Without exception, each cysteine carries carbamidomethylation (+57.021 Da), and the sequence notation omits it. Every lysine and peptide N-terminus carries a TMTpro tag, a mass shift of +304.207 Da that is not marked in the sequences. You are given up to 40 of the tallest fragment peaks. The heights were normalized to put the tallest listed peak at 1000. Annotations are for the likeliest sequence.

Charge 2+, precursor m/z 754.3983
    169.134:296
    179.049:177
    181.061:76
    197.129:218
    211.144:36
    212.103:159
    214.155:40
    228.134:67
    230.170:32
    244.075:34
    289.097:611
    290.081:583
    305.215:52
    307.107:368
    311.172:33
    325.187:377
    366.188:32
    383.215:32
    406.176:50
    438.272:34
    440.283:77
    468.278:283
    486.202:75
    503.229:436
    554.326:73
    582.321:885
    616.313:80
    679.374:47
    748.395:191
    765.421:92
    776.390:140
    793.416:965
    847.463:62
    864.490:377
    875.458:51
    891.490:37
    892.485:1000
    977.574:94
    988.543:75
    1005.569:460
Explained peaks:
179.049 y1
307.107 y2
406.176 y3
503.229 y4
616.313 y5
468.278 b1
582.321 b2
679.374 b3
793.416 b4
892.485 b5
1005.569 b6
289.097 y2-H2O
290.081 y2-NH3
486.202 y4-NH3
776.390 b4-NH3
875.458 b5-NH3
988.543 b6-NH3
440.283 a1
554.326 a2
765.421 a4
864.490 a5
977.574 a6
169.134 int PV-CO
197.129 int PV
211.144 int LP
212.103 int NP
228.134 int VQ
311.172 int PNV
325.187 int PVQ
438.272 int LPVQ
305.215 tag ion
Sequence: YNPNVLPVQC
Conf.: 99%
Molecular formula: C61[13C]7H107N15[15N]2O19S
Theoretical neutral mass: 1506.7825 Da
Error: -0.3 ppm
Protein's organism: Rattus norvegicus
Peptide ends: one end was not made by the enzyme
Stretches of unproven order: none

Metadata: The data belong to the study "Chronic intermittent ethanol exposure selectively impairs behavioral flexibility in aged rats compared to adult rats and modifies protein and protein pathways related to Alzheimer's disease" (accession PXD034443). Sample: Rattus norvegicus. Experimental condition: material: hippocampus; time: young adult (8 weeks old at start); tmt mix: ethanol gavage and water gavage rats; fraction: 3. Cleaved with trypsin. The instrument was Q Exactive HF.